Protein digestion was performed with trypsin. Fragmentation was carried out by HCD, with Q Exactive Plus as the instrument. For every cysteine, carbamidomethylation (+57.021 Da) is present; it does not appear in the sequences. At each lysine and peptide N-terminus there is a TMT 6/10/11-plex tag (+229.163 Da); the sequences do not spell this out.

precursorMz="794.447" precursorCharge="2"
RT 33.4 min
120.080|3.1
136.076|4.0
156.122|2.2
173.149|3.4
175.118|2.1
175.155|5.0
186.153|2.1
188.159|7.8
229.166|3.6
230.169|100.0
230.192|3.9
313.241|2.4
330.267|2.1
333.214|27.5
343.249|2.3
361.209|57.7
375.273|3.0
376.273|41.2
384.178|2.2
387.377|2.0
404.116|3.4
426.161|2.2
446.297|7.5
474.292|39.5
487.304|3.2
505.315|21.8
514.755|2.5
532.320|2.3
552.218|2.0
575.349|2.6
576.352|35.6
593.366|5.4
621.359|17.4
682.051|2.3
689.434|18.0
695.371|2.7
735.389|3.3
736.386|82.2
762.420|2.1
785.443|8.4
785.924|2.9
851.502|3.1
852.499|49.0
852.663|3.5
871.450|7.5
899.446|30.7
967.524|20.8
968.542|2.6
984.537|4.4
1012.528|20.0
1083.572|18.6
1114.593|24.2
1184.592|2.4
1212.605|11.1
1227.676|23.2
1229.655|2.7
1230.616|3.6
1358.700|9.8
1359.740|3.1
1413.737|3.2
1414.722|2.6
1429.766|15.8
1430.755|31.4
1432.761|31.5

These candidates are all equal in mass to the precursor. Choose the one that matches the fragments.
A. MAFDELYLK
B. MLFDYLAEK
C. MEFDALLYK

B - MLFDYLAEK. In terms of matched b and y ions, the counts are 4 for A, 16 for B and 4 for C.

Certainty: confident, 99%
Marked peaks: y1 376.27; y2 505.32; y3 576.35; y4 689.43; y5 852.50; y6 967.52; y7 1114.59; y8 1227.68; b1 361.21; b2 474.29; b3 621.36; b4 736.39; b5 899.45; b6 1012.53; b7 1083.57; b8 1212.61; y2-H2O 487.30; a1 333.21; a2 446.30; a3 593.37; a5 871.45; a6 984.54; parent-H2O^2+ 785.44; parent-NH3^2+ 785.92; FDY internal 426.16; imm. F 120.08; imm. Y 136.08; intact tag 230.17